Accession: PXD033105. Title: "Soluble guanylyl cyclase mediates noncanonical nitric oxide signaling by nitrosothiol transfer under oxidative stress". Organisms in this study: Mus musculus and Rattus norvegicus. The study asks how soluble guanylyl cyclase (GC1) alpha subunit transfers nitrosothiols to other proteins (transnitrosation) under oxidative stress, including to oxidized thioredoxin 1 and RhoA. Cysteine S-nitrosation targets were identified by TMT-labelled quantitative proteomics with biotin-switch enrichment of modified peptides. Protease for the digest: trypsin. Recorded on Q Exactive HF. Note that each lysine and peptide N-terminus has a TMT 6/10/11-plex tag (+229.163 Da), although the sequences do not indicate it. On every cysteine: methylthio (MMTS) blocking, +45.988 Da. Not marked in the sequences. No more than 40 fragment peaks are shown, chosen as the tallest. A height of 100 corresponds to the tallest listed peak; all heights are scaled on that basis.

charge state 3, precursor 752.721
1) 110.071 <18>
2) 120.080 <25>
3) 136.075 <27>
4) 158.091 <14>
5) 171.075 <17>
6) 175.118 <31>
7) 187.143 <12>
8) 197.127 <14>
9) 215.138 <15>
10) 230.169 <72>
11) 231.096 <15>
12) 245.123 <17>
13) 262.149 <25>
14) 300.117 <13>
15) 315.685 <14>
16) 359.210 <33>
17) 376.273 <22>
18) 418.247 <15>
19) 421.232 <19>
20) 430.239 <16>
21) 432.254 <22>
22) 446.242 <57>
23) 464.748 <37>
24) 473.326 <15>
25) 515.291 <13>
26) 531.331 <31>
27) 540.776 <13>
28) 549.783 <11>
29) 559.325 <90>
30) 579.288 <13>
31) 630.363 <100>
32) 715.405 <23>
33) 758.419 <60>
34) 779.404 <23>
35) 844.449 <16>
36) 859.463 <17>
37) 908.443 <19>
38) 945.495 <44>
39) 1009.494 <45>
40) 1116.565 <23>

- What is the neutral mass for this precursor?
  2255.141 Da = 3 × (m/z − 1.00728).

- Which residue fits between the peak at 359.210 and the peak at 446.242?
  That is a gap of 87.032, so it matches serine (S) (residue mass 87.032).

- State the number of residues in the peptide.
  Length: 19 residues.

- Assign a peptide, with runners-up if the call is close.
  ESLAQTSSTITESLM[Oxidation]GISR (0.99)

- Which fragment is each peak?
  175.118 = y1 | 262.149 = y2 | 432.254 = y4 | 579.288 = y5 | 779.404 = y7 | 908.443 = y8 | 1009.494 = y9 | 359.210 = b1 | 446.242 = b2 | 559.325 = b3 | 630.363 = b4 | 758.419 = b5 | 859.463 = b6 | 158.091 = y1-NH3 | 245.123 = y2-NH3 | 515.291 = y5-CH4SO | 715.405 = y7-CH4SO | 844.449 = y8-CH4SO | 945.495 = y9-CH4SO | 1116.565 = b9-H2O | 418.247 = a2 | 531.331 = a3 | 187.143 = int. TI-CO | 197.127 = int. TI-H2O | 215.138 = int. TI | 231.096 = int. TE | 230.169 = intact tag

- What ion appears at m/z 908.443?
  The m/z 908.443 peak is y8, meaning the last 8 residues (ESLMGISR), charge 1+.